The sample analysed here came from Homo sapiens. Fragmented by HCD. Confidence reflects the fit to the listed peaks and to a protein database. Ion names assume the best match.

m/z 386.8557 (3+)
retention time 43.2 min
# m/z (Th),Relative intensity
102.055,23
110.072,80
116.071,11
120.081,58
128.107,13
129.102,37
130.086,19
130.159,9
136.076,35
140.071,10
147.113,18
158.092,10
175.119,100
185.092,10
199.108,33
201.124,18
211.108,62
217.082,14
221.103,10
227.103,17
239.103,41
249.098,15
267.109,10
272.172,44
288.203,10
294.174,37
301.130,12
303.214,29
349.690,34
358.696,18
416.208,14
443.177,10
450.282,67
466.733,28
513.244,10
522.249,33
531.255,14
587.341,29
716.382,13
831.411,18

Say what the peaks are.
102.055 = E immonium; 110.072 = H immonium; 120.081 = F immonium; 158.092 = y_1-NH3+; 175.119 = y_1+; 199.108 = a_2+; 217.082 = internal-TD; 227.103 = b_2+; 249.098 = internal-EH-H2O; 267.109 = internal-EH; 294.174 = y_4++; 303.214 = y_2+; 349.690 = y_5-H2O++; 358.696 = y_5++; 416.208 = y_6++; 443.177 = b_4+; 450.282 = y_3+; 466.733 = y_7++; 522.249 = y_8-H2O++; 531.255 = y_8++; 587.341 = y_4+; 716.382 = y_5+; 831.411 = y_6+

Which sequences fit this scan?
PETDEHFKR
Probability: 99%
Close rivals: n/a

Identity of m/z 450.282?
The signal at m/z 450.282 is annotated y_3+: the last 3 residues (FKR), charge 1+.

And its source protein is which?
Na(+)/H(+) exchange regulatory cofactor NHE-RF2 (NHERF2, Q15599), residues 230 to 238.

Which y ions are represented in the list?
y1, y2, y3, y4, y5, y6, y7 and y8.